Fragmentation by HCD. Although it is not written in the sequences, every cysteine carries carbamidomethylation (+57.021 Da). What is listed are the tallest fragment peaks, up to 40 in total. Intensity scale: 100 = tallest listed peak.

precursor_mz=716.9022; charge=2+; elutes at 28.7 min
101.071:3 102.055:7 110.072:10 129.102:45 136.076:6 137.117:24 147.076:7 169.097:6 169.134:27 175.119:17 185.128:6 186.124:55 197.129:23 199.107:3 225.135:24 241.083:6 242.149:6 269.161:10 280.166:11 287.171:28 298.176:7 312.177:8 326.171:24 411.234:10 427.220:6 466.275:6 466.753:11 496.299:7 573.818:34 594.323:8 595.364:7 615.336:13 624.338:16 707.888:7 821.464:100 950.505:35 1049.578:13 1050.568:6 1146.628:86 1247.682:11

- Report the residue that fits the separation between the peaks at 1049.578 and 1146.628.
  Delta = 97.050; match: proline (P) (residue mass 97.053).

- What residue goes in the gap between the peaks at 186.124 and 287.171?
  Difference 101.047, in line with threonine (T) (residue mass 101.048).

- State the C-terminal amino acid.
  R, that is, arginine.

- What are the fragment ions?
  102.055	E immonium
110.072	H immonium
169.097	b2-NH3
169.134	internal PV-CO
175.119	y1
185.128	internal AI
186.124	b2
197.129	internal PV
199.107	internal TP
269.161	b3-H2O
280.166	internal TPV-H2O
287.171	b3
298.176	internal TPV
312.177	y2
326.171	internal PVE
411.234	y7++
427.220	internal TPVE
466.753	y8-H2O++
496.299	y4
573.818	y10++
594.323	b6-H2O
595.364	y5
615.336	y11-H2O++
624.338	y11++
707.888	precursor-H2O++
821.464	y7
950.505	y8
1049.578	y9
1146.628	y10
1247.682	y11

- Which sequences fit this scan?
  GKTPVEPEVAIHR (0.99)

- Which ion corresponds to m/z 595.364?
  That's y5 at m/z 595.364, in other words the last 5 residues (VAIHR), charge 1+.